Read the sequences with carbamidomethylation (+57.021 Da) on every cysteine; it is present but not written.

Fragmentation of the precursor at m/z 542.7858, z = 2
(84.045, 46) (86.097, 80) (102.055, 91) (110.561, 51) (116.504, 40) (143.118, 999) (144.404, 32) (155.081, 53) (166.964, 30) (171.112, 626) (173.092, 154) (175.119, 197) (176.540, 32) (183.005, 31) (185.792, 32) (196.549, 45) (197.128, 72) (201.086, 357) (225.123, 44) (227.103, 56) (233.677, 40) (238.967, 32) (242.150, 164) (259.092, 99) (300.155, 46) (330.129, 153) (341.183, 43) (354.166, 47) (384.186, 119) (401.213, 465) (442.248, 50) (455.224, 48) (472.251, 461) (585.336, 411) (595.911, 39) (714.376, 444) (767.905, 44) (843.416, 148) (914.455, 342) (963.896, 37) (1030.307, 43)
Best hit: AVAEELAPER (high)
Chemical formula: C46H77N13O17; Theoretical neutral mass: 1083.5560 Da; Explained intensity: 87%; Bonds covered: 7 of 9; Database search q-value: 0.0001; Observed mass: 1083.557 Da; Order not shown by the fragments: A1-V2, P8-E9
Peak labels:
84.05	imm(E-H2O)
86.10	imm(L/I)
102.06	imm(E)
143.12	a2
171.11	b2
173.09	internal-AE-CO
175.12	y1
201.09	internal-AE
227.10	internal-PE
242.15	b3
259.09	internal-EE
300.16	internal-VAE
330.13	internal-AEE
384.19	y3-NH3
401.21	y3
455.22	y4-NH3
472.25	y4
585.34	y5
714.38	y6
843.42	y7
914.46	y8

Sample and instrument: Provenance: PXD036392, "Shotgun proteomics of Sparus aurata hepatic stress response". Sample: Sparus aurata. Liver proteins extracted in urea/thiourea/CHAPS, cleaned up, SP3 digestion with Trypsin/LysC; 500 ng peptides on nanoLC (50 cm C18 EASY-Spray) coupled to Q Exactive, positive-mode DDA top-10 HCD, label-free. Digestion protease: trypsin. MS/MS acquired on Q Exactive.